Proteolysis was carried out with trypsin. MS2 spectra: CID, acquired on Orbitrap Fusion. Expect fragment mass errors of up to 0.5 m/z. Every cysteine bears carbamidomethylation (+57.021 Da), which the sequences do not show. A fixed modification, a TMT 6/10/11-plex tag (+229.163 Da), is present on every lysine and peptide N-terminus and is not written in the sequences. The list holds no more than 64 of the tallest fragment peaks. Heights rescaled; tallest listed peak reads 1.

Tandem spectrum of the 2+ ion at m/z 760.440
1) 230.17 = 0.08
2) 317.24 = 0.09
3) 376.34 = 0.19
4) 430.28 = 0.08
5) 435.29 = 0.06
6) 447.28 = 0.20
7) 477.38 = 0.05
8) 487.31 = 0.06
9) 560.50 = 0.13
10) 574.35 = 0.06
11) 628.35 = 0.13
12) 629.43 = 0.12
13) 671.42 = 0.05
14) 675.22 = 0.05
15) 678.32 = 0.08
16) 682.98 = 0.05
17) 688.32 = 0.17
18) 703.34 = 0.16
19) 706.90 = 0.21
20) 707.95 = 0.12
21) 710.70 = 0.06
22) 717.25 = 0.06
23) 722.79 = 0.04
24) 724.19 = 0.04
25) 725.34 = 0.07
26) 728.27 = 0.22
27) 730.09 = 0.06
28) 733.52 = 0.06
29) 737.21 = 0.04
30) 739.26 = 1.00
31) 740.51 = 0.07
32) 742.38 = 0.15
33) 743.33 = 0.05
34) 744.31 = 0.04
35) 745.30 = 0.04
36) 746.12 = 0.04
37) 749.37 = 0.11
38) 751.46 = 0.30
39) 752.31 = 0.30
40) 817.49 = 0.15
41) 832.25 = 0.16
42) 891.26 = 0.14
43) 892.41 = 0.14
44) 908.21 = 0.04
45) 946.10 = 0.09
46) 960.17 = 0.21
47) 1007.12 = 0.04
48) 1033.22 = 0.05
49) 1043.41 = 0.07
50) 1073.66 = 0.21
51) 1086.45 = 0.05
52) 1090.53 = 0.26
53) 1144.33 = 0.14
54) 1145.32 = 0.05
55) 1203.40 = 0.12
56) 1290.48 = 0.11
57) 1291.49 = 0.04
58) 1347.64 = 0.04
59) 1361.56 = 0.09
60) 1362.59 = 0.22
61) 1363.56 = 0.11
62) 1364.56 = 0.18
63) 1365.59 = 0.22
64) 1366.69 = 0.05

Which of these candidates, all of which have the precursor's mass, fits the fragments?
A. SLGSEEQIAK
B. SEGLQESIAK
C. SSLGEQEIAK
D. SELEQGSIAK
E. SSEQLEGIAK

A, i.e. SLGSEEQIAK.

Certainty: secure
Peak identities: 752.31 -> precursor-NH3++, 751.46 -> precursor-H2O++, 1090.53 -> y(8), 1073.66 -> b(8), 447.28 -> y(2), 376.34 -> y(1), 688.32 -> y(4), 832.25 -> b(6), 703.34 -> b(5), 817.49 -> y(5), 1144.33 -> b(9), 560.50 -> y(3), 1203.40 -> y(9), 317.24 -> b(1), 430.28 -> b(2), 487.31 -> b(3), 574.35 -> b(4), 671.42 -> y(4)-NH3, 1145.32 -> b(9) M+1